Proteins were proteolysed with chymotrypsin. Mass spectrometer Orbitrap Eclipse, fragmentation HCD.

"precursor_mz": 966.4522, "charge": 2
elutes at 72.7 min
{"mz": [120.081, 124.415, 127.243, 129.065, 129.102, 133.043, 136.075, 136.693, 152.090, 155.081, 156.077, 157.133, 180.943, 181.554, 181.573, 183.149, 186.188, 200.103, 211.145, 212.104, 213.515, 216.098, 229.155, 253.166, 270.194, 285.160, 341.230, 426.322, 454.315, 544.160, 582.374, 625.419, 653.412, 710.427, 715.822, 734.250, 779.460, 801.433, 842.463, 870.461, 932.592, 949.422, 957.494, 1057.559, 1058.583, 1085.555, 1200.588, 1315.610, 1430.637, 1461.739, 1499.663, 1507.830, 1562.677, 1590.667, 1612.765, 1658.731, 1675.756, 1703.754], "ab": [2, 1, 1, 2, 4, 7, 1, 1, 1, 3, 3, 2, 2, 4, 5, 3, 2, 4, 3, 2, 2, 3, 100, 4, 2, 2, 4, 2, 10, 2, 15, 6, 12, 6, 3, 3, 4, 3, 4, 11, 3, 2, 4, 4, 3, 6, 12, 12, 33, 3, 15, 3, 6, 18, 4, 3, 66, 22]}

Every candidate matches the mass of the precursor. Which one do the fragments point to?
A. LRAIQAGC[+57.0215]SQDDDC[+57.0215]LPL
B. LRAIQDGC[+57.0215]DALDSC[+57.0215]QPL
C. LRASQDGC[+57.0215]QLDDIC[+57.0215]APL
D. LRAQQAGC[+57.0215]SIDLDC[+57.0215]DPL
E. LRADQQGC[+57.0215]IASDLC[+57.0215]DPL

A, that is, LRAIQAGC[+57.0215]SQDDDC[+57.0215]LPL. b and y ions matched: 16 for A, 6 for B, 4 for C, 6 for D and 6 for E.

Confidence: 0.99
Matched peaks: y_2 229.155; b_2 270.194; b_3 341.230; b_4 454.315; b_5 582.374; b_6 653.412; b_7 710.427; b_8 870.461; b_9 957.494; b_10 1085.555; b_11 1200.588; b_12 1315.610; b_13 1430.637; b_13++ 715.822; b_14 1590.667; b_15 1703.754; y_2-H2O 211.145; b_2-NH3 253.166; a_4 426.322; a_6 625.419; a_10 1057.559; a_14 1562.677; a_15 1675.756; AG internal 129.065; QA internal 200.103; SQ internal 216.098; imm(C(cam)) 133.043